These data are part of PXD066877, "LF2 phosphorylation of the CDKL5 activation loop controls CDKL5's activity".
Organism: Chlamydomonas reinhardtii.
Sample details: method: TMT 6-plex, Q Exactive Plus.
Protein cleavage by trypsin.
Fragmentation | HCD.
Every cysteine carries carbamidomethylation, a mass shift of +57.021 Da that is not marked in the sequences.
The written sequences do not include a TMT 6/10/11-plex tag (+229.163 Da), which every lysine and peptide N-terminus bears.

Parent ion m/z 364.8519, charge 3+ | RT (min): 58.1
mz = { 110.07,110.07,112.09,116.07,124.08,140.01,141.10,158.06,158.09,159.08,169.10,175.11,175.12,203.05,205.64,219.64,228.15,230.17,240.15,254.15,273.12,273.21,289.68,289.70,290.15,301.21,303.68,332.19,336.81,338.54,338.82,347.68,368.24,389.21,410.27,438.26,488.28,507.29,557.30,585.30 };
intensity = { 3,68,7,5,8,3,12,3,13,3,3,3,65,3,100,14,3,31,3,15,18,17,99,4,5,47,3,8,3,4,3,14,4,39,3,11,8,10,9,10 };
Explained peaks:
175.12,y1 +R
290.15,y2 +D
389.21,y3 +V
488.28,y4 +V
301.21,b1 +A
438.26,b2 +H
219.64,b2 2+
158.09,y1-NH3
273.12,y2-NH3
557.30,y5-H3PO4
347.68,y6-H3PO4 2+
507.29,b3-H3PO4
254.15,b3-H3PO4 2+
303.68,b4-H3PO4 2+
273.21,a1
410.27,a2
332.19,parent-H3PO4 3+
110.07,H immonium
112.09,R-NH3 immonium
230.17,whole tag
Putative peptide: AHS(+79.97)VVDR
Est. probability: 0.99
Competing matches: none close
Bond coverage: 6 of 6 | From protein: Uncharacterized protein (CHLRE_03g156700v5, A0A2K3DW27) | Taxon: Chlamydomonas reinhardtii | Neutral mass: 1091.534 Da